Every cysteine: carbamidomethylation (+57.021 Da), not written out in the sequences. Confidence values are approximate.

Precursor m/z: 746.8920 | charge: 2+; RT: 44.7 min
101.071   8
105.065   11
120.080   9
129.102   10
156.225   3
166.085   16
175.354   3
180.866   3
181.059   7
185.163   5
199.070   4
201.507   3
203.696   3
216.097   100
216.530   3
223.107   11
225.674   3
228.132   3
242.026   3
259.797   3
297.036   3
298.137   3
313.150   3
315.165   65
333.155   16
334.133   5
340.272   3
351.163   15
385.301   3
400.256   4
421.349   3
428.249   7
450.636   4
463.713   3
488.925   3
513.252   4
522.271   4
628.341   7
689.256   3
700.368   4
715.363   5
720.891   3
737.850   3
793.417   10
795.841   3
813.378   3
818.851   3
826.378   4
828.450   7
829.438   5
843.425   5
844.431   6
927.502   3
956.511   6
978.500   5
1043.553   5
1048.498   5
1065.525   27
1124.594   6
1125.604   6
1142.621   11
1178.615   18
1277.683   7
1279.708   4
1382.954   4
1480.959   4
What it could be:
- SQVISNAKNTVQGF, 0.99
Chemical formula: C64H105N19O22
Calculated mass: 1491.7682 Da
Error: +0.9 ppm
Share of listed intensity explained: 70%
Cleavages seen: 10 of 13
Taxon: Homo sapiens
Observed mass: 1491.769 Da
Order taken from the database: S1-Q2, N6-A7, N9-T10
Identified fragments: 166.085: y(1), 223.107: y(2), 351.163: y(3), 793.417: y(7), 978.500: y(9), 1065.525: y(10), 1178.615: y(11), 1277.683: y(12), 216.097: b(2), 315.165: b(3), 428.249: b(4), 700.368: b(7), 828.450: b(8), 1043.553: b(10), 522.271: b(10)^2, 1142.621: b(11), 333.155: y(3)-H2O, 334.133: y(3)-NH3, 1048.498: y(10)-NH3, 199.070: b(2)-NH3, 298.137: b(3)-NH3, 1124.594: b(11)-H2O, 1125.604: b(11)-NH3, 400.256: a(4), 228.132: internal-QV, 101.071: imm Q, 120.080: imm F

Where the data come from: Sample source (organism): Homo sapiens. Fragmentation by HCD.